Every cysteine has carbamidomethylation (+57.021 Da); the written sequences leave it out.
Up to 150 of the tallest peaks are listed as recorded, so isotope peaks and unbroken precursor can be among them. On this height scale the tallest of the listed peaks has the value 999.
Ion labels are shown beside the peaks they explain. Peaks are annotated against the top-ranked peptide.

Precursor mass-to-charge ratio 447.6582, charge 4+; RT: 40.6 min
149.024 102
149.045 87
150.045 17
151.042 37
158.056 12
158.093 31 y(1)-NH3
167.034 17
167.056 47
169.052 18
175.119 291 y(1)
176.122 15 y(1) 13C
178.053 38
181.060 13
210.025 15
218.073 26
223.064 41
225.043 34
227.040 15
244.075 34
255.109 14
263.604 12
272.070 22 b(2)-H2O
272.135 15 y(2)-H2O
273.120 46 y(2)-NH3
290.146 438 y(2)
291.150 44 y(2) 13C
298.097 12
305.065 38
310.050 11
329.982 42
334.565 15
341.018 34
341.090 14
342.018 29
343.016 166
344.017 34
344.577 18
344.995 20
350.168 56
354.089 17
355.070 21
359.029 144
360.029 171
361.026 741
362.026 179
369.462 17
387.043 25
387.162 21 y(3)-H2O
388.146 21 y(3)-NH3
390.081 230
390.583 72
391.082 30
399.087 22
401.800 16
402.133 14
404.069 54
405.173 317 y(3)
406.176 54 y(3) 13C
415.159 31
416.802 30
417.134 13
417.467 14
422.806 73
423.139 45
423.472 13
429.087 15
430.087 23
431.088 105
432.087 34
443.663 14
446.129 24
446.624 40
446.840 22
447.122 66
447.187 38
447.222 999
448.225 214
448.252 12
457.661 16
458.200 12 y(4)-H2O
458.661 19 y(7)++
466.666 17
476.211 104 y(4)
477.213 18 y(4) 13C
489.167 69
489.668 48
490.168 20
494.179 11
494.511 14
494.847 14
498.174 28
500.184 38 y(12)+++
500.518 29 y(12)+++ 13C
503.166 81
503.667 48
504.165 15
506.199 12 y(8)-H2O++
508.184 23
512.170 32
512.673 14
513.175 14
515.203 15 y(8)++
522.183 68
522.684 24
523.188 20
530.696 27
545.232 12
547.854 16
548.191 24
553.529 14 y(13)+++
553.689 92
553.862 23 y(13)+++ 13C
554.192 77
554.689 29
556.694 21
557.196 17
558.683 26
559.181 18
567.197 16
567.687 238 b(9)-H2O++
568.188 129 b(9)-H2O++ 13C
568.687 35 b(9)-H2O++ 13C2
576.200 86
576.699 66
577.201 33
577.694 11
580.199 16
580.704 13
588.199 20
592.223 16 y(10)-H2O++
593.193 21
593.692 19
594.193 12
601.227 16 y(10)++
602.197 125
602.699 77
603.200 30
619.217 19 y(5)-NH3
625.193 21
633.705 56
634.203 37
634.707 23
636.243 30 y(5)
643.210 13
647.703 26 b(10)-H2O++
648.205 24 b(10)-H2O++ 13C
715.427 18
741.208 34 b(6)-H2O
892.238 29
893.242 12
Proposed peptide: ECCHGDLLECADDR, carrying a calcium ion in place of two protons (+37.947 Da) at an undetermined site
Confidence: 0.90
Could also be: nothing close
Precursor neutral mass: 1786.604 Da

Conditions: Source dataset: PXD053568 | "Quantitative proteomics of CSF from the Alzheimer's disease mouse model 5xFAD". Species of origin: Mus musculus. The study tests how amyloid pathology in the 5xFAD Alzheimer's disease mouse model changes the cerebrospinal fluid proteome, using an improved CSF collection method. CSF from 7-month-old 5xFAD mice and wild-type littermates (n = 5 each) was analysed by label-free LC-MS/MS with both data-dependent and data-independent acquisition. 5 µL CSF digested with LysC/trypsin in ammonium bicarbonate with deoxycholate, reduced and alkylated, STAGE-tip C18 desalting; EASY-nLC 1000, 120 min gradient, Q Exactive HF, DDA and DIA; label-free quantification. Cleaved with trypsin. Measured on Q Exactive HF (HCD).